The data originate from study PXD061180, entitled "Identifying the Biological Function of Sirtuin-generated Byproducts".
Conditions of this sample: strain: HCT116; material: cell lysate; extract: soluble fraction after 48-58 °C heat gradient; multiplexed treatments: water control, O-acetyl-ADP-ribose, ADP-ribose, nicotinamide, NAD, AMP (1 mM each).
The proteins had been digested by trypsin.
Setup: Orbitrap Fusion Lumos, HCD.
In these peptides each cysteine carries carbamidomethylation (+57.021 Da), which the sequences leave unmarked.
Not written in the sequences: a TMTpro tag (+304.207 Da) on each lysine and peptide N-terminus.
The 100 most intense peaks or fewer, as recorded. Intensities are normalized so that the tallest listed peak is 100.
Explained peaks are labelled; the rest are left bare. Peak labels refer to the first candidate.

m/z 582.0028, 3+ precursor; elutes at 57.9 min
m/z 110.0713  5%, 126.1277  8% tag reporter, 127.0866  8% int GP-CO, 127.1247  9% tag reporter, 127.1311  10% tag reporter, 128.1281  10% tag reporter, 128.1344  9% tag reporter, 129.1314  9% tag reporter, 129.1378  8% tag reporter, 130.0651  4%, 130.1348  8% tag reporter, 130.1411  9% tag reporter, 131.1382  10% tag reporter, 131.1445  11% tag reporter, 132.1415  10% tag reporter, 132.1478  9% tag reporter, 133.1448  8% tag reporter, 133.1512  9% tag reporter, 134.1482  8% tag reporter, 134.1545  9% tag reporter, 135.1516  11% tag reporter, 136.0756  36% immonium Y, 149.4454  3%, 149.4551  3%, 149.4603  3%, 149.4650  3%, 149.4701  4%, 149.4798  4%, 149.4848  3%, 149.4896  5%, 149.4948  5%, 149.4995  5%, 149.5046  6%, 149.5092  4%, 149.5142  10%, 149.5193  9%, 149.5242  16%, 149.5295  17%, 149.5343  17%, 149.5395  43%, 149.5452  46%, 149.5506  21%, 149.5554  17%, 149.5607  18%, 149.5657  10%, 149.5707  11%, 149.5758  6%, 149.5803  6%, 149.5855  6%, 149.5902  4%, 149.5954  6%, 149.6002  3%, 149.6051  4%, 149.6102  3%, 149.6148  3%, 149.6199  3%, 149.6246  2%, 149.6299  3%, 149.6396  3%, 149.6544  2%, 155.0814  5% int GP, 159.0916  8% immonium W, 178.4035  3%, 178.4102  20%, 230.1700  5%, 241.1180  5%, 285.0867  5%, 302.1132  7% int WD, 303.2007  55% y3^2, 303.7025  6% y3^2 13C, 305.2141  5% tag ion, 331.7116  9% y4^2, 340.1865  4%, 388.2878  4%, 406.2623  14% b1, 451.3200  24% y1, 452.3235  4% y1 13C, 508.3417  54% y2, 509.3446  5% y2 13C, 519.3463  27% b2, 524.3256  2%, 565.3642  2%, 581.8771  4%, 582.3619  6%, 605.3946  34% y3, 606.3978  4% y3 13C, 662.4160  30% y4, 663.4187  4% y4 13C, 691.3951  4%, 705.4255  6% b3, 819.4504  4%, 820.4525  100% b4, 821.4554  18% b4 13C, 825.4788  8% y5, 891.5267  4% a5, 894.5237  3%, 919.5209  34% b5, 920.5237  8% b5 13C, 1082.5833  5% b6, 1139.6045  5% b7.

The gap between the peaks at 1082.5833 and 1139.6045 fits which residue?
That is a gap of 57.0212, so it matches glycine (G) (residue mass 57.0215).

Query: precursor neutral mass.
With 1.00728 as the proton mass, (m/z − 1.00728) × 3 = 1742.987 Da.

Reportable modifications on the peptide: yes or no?
The answer is no.

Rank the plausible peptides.
TIWDVYGPGK
Reliability: 99%

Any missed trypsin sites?
No missed cleavages.

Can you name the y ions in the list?
y1, y2, y3, y4 and y5.

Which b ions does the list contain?
b1, b2, b3, b4, b5, b6 and b7.

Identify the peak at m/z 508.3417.
The ion y2 gives the peak at m/z 508.3417; it corresponds to the last 2 residues (GK), charge 1+.